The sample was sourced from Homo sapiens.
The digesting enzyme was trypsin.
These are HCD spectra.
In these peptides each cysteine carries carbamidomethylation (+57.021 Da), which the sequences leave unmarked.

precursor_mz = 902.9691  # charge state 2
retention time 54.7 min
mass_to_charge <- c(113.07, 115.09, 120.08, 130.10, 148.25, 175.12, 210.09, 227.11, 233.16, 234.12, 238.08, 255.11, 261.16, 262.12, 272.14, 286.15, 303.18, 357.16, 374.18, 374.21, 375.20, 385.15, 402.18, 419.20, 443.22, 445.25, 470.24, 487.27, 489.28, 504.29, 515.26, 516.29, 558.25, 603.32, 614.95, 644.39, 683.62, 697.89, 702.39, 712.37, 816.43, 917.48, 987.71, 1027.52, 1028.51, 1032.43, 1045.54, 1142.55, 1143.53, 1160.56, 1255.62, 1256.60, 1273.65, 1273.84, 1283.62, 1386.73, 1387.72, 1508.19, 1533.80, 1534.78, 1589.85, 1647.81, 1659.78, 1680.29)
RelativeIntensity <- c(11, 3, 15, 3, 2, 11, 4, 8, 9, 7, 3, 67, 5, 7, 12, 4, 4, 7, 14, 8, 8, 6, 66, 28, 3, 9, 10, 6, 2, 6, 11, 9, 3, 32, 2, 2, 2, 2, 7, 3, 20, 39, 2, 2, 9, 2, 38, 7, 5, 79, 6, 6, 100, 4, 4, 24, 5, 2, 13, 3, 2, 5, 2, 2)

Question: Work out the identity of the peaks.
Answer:
120.08: imm F
130.10: a(1)
175.12: y(1)
233.16: int(FI-CO)
234.12: int(NF-CO)
255.11: b(2)-NH3
261.16: int(FI)
262.12: int(NF)
272.14: b(2)
286.15: y(2)-NH3
303.18: y(2)
374.21: y(3)
375.20: int(NFI)
402.18: b(3)-NH3
419.20: b(3)
443.22: int(QTNV)
445.25: y(4)
515.26: b(4)-NH3
516.29: y(5)
603.32: y(6)
702.39: y(7)
816.43: y(8)
917.48: y(9)
1027.52: y(10)-H2O
1028.51: y(10)-NH3
1045.54: y(10)
1142.55: y(11)-H2O
1160.56: y(11)
1273.65: y(12)
1386.73: y(13)
1533.80: y(14)

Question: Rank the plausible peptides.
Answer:
* R[Deamidated]NFILDQTNVSAAAQR (confident)

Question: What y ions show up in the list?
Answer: y1, y2, y3, y4, y5, y6, y7, y8, y9, y10, y11, y12, y13 and y14.

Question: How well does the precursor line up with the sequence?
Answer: Theoretical m/z 902.9687; mass error +0.5 ppm.

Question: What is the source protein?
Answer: Heterogeneous nuclear ribonucleoprotein U (HNRNPU, Q00839), residues 575 to 590.

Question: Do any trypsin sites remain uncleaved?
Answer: No missed cleavages.